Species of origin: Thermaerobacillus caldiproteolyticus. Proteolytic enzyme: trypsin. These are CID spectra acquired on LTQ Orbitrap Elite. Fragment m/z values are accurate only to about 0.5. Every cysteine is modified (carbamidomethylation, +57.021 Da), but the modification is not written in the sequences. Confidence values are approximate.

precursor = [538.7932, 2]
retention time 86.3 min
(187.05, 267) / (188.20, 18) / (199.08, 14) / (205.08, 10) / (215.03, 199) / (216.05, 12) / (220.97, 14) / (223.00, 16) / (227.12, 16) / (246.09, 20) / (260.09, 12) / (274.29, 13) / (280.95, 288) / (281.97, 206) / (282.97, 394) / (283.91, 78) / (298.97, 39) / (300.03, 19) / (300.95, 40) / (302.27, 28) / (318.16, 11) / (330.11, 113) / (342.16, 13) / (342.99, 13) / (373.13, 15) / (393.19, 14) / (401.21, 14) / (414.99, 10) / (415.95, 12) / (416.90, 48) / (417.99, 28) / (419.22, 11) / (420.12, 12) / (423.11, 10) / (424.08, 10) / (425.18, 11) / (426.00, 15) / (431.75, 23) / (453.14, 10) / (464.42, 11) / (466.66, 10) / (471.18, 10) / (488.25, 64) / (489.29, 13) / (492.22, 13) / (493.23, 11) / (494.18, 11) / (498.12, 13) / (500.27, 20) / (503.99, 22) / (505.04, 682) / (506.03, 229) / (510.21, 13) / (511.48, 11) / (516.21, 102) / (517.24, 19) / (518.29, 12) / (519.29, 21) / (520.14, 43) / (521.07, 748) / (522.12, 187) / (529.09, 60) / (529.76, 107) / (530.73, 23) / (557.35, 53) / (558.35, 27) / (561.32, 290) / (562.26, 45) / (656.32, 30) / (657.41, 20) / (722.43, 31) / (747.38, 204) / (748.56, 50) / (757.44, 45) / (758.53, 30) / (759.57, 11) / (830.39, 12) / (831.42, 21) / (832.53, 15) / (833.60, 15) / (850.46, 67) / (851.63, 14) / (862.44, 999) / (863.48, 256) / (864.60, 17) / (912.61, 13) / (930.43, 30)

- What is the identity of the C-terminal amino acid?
  K, lysine.

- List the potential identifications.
  TLDWPAFVK
ID confidence: 99%

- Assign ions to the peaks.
  862.44	y7
561.32	y5
280.95	y5++
187.05	a2
863.48	y7 13C
747.38	y6
215.03	b2
330.11	b3
529.76	precursor-H2O++
516.21	b4
748.56	y6 13C
562.26	y5 13C
656.32	a6
930.43	b8
302.27	a3
431.75	y7++
831.42	b7
517.24	b4 13C